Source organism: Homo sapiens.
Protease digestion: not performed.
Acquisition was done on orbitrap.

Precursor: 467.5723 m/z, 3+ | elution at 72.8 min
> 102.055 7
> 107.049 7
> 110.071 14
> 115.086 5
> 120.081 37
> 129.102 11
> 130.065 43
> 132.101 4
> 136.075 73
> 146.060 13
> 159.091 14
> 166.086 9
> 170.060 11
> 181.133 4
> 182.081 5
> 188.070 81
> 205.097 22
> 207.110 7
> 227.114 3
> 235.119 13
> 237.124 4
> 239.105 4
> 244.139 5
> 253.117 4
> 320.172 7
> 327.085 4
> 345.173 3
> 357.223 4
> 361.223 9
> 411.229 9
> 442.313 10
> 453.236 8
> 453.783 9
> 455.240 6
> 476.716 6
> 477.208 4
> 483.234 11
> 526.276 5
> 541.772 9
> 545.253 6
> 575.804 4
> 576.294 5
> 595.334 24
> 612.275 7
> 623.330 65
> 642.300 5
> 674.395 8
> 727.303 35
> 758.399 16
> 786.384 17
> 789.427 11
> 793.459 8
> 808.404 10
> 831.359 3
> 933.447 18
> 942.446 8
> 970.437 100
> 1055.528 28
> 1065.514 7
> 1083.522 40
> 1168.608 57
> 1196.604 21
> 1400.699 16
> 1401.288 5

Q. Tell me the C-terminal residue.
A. The residue is tryptophan (W).

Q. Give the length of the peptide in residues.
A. 10 residues in total.

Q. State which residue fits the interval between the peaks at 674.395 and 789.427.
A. Taking the difference yields 115.032, in agreement with aspartate (D), residue mass 115.027.

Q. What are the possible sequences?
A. RYYEDSRLIW, probability 99%

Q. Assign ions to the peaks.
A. immonium E = 102.055 | immonium Y = 136.075 | immonium W = 159.091 | y1 = 205.097 | b2 = 320.172 | int(SRL) = 357.223 | a3 = 455.240 | b7-H2O 2+ = 476.716 | b7-NH3 2+ = 477.208 | b3 = 483.234 | b4 = 612.275 | y5 = 674.395 | b5 = 727.303 | y6 = 789.427 | a7 = 942.446 | b7 = 970.437 | a8 = 1055.528 | b8-H2O = 1065.514 | b8 = 1083.522 | a9 = 1168.608 | b9 = 1196.604 | precursor = 1400.699

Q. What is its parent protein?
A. Probable E3 ubiquitin-protein ligase HERC4 (HERC4, Q5GLZ8), residues 774 to 783.

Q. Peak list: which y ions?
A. y1, y5 and y6.

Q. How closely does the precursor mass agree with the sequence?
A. Computed m/z 467.5701, giving +4.7 ppm error.

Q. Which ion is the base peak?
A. Ion b7 is the peak at m/z 970.437: the first 7 residues (RYYEDSR), charge 1+.